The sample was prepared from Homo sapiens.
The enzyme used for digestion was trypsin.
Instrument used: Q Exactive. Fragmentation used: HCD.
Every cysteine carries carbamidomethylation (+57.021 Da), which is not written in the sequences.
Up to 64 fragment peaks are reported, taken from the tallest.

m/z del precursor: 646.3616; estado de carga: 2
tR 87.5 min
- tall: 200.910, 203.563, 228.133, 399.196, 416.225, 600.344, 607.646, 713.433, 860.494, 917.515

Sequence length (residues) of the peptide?
13 residues long.

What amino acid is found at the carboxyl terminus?
Residue: arginine (R).

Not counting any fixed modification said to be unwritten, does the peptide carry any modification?
No, none to report.

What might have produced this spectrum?
  VGAFGFLALPGSR	99%

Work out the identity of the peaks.
b3 at 228.13 | y4-17 at 399.20 | y4 at 416.23 | y6 at 600.34 | y7 at 713.43 | y8 at 860.49 | y9 at 917.52

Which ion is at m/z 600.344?
At m/z 600.344 the ion is y6, which denotes the last 6 residues (ALPGSR), charge 1+.

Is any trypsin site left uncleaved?
No missed cleavages.